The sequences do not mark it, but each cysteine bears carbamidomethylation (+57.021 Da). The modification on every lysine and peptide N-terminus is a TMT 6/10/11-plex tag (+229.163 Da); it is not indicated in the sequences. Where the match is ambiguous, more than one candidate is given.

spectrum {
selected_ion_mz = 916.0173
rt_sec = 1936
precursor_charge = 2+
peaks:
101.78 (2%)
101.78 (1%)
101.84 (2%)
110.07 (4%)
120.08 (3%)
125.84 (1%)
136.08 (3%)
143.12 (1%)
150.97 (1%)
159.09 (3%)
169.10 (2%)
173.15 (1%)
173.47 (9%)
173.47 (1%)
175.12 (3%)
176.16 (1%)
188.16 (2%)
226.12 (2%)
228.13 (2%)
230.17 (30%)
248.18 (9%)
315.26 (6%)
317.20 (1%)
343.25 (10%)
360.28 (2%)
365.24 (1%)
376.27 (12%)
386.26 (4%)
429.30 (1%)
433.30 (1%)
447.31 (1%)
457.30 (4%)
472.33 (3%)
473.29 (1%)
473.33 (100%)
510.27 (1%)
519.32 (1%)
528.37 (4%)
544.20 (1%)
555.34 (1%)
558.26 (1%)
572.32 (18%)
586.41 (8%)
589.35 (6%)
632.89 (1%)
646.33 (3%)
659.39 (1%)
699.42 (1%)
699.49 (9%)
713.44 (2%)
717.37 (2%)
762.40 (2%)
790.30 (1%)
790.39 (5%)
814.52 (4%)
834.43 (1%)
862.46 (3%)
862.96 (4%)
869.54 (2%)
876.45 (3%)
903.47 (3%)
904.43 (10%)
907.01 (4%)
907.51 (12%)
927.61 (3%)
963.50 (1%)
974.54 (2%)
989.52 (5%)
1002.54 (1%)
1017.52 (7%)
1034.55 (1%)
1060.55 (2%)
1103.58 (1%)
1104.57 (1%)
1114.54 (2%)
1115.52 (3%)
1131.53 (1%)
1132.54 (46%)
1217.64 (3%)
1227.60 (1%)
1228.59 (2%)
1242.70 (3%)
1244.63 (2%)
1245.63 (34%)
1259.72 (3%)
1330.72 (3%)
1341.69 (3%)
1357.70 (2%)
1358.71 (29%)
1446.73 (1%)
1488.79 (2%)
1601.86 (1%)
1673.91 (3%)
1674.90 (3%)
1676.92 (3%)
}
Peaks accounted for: 159.09 = imm(W); 228.13 = NI internal; 230.17 = cleaved tag; 315.26 = a1; 343.25 = b1; 376.27 = y1; 429.30 = a2; 457.30 = b2; 473.33 = y2; 572.32 = b3; 586.41 = y3; 699.49 = y4; 762.40 = a4; 790.39 = b4; 814.52 = y5; 904.43 = b5; 907.01 = prec-H2O^2; 907.51 = prec-NH3^2; 927.61 = y6; 989.52 = a6; 1017.52 = b6; 1114.54 = b7-H2O; 1115.52 = b7-NH3; 1132.54 = b7; 1217.64 = a8; 1228.59 = b8-NH3; 1245.63 = b8; 1259.72 = y8; 1330.72 = a9; 1341.69 = b9-NH3; 1357.70 = y9-NH3; 1358.71 = b9; 1488.79 = y10
Suggested sequence: LNDW[Dioxidation]NIDLIPK - 90%
Modifications: dioxidation on W4
Bonds covered: 10 of 10
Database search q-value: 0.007
Neutral mass: 1830.020 Da

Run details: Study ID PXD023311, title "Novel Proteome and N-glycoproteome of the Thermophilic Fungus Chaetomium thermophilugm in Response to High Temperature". Sample origin: Thermochaetoides thermophila. The protein sample was treated with trypsin for digestion. For these measurements the instrument was Q Exactive Plus and fragmentation was done by HCD.